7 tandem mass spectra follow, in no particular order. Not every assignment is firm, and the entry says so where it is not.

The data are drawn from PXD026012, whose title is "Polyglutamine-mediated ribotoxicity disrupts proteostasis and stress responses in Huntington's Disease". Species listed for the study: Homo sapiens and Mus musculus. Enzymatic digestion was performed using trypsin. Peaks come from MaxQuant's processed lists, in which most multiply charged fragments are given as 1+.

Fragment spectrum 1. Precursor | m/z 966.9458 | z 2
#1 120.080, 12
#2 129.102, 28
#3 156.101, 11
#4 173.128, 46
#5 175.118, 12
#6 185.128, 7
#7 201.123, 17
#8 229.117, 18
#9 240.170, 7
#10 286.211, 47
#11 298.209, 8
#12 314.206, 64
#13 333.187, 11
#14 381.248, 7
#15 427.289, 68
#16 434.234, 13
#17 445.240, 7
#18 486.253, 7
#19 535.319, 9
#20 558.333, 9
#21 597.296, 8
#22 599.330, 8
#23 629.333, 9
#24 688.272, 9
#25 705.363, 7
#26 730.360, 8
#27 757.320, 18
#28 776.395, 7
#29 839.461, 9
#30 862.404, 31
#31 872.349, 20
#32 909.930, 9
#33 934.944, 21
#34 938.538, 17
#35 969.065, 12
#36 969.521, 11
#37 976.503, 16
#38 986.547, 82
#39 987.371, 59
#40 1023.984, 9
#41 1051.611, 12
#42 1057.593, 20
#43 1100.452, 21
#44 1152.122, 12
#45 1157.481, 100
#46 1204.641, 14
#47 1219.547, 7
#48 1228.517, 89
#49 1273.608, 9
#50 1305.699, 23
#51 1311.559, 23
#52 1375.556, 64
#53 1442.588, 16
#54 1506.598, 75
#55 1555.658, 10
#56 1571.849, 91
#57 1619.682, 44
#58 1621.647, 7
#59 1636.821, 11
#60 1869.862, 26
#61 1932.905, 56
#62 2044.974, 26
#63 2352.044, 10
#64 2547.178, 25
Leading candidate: K(+72.02)LLMM(+15.99)AGIDDC(+57.02)YTSAR, moderate
Ion assignments: 175.118 [y1], 333.187 [y3], 434.234 [y4], 597.296 [y5], 757.320 [y6], 872.349 [y7], 987.371 [y8], 1100.452 [y9], 1157.481 [y10], 1228.517 [y11], 1375.556 [y12], 688.272 [y12^2+], 1506.598 [y13], 1619.682 [y14], 314.206 [b2], 427.289 [b3], 558.333 [b4], 705.363 [b5], 776.395 [b6], 1311.559 [y12-CH4SO], 1442.588 [y13-CH4SO], 173.128 [a1], 286.211 [a2], 934.944 [parent-CH4SO^2+], 201.123 [int. ID-CO], 229.117 [int. ID]

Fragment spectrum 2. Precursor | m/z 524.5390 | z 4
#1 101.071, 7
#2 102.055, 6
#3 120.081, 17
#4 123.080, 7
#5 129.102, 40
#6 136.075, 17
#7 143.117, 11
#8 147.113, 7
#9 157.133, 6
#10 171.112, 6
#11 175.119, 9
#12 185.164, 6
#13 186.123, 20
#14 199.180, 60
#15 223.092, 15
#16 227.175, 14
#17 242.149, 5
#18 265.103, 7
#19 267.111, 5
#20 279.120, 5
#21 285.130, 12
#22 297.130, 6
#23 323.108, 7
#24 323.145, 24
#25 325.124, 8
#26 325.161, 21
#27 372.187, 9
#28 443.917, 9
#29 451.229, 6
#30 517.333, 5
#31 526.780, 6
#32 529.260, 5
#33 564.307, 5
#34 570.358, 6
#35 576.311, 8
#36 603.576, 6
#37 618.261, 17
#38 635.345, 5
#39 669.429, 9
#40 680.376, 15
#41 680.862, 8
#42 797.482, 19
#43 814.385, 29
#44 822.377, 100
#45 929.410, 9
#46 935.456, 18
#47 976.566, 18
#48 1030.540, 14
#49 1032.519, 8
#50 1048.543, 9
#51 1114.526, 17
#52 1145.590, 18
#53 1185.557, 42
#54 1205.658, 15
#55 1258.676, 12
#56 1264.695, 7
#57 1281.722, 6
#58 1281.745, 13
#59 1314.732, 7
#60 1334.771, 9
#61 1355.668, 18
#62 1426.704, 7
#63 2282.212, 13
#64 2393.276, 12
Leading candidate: unassigned

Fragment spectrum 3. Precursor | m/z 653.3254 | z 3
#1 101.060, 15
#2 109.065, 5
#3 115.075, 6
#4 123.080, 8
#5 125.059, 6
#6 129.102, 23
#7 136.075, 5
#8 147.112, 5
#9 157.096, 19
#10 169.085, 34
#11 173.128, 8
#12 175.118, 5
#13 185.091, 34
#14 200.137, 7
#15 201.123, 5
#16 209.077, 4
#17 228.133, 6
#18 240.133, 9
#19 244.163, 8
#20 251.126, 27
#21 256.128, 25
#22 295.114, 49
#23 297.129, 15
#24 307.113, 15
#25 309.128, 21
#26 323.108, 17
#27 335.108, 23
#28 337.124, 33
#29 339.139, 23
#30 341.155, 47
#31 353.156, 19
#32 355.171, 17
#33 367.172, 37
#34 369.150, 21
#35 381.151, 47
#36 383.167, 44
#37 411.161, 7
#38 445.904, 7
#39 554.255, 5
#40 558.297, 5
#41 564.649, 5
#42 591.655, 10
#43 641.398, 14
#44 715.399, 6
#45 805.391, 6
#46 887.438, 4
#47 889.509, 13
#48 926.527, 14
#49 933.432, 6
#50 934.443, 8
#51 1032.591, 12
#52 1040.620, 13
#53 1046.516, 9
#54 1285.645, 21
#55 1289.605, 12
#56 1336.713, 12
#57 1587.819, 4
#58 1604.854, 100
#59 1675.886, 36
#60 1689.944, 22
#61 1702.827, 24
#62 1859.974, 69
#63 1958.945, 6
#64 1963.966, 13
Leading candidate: SPAPSNPTLS(+79.97)PSTPAKTPK, moderate or SPAPSNPT(+79.97)LSPSTPAKTPK, very weak
Ion assignments, taking the likeliest candidate: 147.112 [y1], 244.163 [y2], 641.398 [y6], 926.527 [y9], 1702.827 [y16], 887.438 [y17^2+], 185.091 [b2], 256.128 [b3], 554.255 [b6], 129.102 [y1-H2O], 1604.854 [y16-H3PO4], 1675.886 [y17-H3PO4], 157.096 [a2], 228.133 [a3]

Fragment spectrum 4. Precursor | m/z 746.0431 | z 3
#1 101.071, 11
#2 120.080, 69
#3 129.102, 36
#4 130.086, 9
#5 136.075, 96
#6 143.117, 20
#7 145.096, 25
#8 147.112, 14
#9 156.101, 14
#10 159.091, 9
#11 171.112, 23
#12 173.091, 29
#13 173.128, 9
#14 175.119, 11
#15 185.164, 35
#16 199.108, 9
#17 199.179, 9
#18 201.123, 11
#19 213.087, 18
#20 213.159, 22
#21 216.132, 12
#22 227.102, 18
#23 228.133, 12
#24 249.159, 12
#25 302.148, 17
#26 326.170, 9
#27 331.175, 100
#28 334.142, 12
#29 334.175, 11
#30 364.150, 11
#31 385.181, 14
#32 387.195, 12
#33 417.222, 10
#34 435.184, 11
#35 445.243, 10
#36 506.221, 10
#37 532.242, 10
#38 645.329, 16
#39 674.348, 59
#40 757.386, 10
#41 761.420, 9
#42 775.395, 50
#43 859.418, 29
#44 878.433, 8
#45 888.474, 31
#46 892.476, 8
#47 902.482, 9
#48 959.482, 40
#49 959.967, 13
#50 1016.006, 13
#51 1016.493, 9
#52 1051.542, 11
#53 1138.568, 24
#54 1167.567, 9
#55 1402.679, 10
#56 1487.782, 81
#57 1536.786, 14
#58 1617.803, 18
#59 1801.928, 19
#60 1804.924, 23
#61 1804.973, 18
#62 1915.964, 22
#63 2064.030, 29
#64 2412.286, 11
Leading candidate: ATFDAISKTYSYLTPDLW(+15.99)K, moderate
Ion assignments: 147.112 [y1], 674.348 [y5], 775.395 [y6], 888.474 [y7], 1051.542 [y8], 1138.568 [y9], 1402.679 [y11], 1617.803 [y13], 1801.928 [y15], 2064.030 [y17], 173.091 [b2], 435.184 [b4], 506.221 [b5], 129.102 [y1-H2O], 130.086 [y1-NH3], 331.175 [y2-H2O], 445.243 [y3-NH3], 757.386 [y6-H2O], 302.148 [b3-H2O], 1167.567 [b11-H2O], 145.096 [a2], 171.112 [int. TP-CO], 173.128 [int. IS-CO], 199.108 [int. TP], 201.123 [int. IS], 213.087 [int. PD], 216.132 [int. SK], 326.170 [int. PDL], 364.150 [int. TFD], 120.080 [imm F], 136.075 [imm Y], 159.091 [imm W]

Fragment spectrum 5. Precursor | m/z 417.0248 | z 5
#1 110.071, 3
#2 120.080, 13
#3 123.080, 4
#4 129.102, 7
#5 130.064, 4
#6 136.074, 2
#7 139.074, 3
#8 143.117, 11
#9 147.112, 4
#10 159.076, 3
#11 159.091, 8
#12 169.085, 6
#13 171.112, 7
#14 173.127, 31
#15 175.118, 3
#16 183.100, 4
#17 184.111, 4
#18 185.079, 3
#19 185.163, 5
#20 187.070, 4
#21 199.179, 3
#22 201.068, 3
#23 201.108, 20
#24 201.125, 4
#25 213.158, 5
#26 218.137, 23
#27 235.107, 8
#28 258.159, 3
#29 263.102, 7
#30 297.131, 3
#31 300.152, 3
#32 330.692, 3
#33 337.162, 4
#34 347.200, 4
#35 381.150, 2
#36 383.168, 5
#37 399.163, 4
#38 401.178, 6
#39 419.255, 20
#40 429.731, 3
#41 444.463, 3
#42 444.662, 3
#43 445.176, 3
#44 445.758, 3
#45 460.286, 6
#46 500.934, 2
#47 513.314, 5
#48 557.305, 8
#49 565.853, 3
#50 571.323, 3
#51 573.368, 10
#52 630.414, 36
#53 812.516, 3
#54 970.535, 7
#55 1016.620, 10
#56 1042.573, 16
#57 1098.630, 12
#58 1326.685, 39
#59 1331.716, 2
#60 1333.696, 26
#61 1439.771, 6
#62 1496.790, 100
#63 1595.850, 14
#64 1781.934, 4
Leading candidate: LGEWVGLC(+57.02)K(+68.03)IDREGKPR, weak
Ion assignments: 175.118 [y1], 970.535 [y8], 1326.685 [y10], 1439.771 [y11], 1496.790 [y12], 1595.850 [y13], 1781.934 [y14], 171.112 [b2], 300.152 [b3], 143.117 [a2], 401.178 [int. DRE], 159.091 [imm W]

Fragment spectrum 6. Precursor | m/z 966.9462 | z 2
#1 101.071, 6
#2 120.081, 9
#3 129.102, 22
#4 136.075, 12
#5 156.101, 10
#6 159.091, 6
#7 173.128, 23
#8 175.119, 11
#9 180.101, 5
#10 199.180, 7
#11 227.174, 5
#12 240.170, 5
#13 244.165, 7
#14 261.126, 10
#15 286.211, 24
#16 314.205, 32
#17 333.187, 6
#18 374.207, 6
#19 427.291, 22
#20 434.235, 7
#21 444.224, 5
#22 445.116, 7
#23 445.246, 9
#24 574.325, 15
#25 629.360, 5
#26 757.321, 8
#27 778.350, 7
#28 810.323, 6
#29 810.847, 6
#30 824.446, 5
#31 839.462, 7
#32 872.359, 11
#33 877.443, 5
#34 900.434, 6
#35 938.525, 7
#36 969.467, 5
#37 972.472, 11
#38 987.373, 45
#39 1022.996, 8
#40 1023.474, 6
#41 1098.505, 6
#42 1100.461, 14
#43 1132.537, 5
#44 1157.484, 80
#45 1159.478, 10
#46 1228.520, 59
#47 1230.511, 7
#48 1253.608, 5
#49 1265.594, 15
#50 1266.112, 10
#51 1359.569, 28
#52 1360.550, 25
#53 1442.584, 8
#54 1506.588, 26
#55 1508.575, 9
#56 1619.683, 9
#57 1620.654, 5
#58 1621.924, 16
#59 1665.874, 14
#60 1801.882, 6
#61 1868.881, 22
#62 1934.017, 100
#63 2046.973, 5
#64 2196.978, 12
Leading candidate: K(+72.02)LLM(+15.99)MAGIDDC(+57.02)YTSAR, moderate
Ion assignments: 175.119 [y1], 333.187 [y3], 434.235 [y4], 757.321 [y6], 872.359 [y7], 987.373 [y8], 1100.461 [y9], 1157.484 [y10], 1228.520 [y11], 1359.569 [y12], 1506.588 [y13], 1619.683 [y14], 314.205 [b2], 427.291 [b3], 574.325 [b4], 173.128 [a1], 286.211 [a2], 199.180 [int. LL-CO], 227.174 [int. LL], 261.126 [int. LM(+15.99)], 374.207 [int. LLM(+15.99)], 136.075 [imm Y]

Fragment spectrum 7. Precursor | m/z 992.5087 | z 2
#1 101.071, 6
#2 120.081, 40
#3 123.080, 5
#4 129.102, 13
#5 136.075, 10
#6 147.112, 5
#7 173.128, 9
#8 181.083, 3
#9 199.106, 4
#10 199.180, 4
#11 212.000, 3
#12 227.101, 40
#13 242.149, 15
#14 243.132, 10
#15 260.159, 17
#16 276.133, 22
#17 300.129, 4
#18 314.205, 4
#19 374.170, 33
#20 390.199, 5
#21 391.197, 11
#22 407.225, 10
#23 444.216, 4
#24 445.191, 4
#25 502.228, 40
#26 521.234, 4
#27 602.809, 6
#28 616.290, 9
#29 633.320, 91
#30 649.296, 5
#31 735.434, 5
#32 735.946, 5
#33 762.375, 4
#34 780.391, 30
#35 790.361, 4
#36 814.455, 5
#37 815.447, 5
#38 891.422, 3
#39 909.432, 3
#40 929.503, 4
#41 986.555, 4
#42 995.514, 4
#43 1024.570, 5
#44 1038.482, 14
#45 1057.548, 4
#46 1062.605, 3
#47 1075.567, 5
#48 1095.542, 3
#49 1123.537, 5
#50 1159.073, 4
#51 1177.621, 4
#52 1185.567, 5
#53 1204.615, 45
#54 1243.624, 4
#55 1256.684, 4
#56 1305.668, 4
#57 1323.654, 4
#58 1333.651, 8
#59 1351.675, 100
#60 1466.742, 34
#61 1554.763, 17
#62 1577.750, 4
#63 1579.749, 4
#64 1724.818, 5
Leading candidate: KLTGK(+72.02)DVNFEFPEFQL, very weak
Ion assignments: 260.159 [y2], 407.225 [y3], 633.320 [y5], 780.391 [y6], 909.432 [y7], 814.455 [b7], 1075.567 [b9], 1204.615 [b10], 602.809 [b10^2+], 1351.675 [b11], 1577.750 [b13], 242.149 [y2-H2O], 243.132 [y2-NH3], 390.199 [y3-NH3], 616.290 [y5-NH3], 762.375 [y6-H2O], 891.422 [y7-H2O], 1038.482 [y8-H2O], 1724.818 [y14-H2O], 1057.548 [b9-H2O], 1333.651 [b11-H2O], 199.106 [int. PE-CO], 227.101 [int. PE], 276.133 [int. FQ], 374.170 [int. EFP], 502.228 [int. PEFQ], 521.234 [int. FEFP], 101.071 [imm Q], 120.081 [imm F]